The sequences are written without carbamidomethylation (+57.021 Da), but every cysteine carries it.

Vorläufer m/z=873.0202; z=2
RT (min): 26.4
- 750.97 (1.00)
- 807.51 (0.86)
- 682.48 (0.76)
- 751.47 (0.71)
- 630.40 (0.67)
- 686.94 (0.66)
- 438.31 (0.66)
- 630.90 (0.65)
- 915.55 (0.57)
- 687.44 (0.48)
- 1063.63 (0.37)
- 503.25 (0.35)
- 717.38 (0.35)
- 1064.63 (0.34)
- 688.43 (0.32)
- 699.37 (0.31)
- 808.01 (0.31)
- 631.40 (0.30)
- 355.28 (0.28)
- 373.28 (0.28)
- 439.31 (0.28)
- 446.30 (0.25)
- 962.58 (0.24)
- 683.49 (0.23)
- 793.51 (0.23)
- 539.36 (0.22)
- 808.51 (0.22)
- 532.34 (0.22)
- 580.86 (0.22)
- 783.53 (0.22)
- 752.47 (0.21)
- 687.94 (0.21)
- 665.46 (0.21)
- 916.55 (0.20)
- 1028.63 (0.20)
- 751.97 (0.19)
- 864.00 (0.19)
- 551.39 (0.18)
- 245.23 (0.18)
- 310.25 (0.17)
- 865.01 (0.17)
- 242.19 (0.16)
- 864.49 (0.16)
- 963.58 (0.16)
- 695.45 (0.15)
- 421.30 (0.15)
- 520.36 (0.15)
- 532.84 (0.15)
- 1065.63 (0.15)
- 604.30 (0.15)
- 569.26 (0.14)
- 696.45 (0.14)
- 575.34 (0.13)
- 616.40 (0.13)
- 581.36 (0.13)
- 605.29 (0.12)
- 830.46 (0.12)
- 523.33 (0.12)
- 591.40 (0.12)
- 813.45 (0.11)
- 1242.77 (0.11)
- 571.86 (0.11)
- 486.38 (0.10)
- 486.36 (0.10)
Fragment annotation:
| m/z | ion |
|---|---|
| 245.23 | y2 |
| 355.28 | y3-H2O |
| 373.28 | y3 |
| 421.30 | b4 |
| 486.38 | y4 |
| 520.36 | b5 |
| 591.40 | b6 |
| 630.40 | b7-H2O or b14++ |
| 665.46 | y6-NH3 |
| 682.48 | y6 |
| 683.49 | y6 M+1 |
| 686.94 | b15++ |
| 687.44 | b8-H2O |
| 750.97 | b16++ |
| 783.53 | y7 |
| 807.51 | b17++ |
| 864.00 | p-H2O++ |
| 962.58 | b11 |
| 963.58 | b11 M+1 |
| 1063.63 | b12 |
Assignment: HLGIVAGGSGITPVLQIL
Estimated confidence: 99%
Theoretical neutral mass: 1744.0247 Da
Mass error: +0.7 ppm
Intensity explained: 41%
Bonds covered: 9 of 17
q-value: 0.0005
Protein: Plasma membrane-associated coenzyme Q6 reductase PGA3 (PGA3, Q12746)
Taxon: Saccharomyces cerevisiae
Specificity: one end was not made by the enzyme
Stretches of unproven order: H1-I4, G7-I11, P13-V14

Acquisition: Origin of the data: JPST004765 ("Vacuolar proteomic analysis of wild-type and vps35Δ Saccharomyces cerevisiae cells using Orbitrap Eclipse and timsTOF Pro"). Taxon: Saccharomyces cerevisiae. Protease: trypsin. Fragment m/z values are accurate only to about 0.5.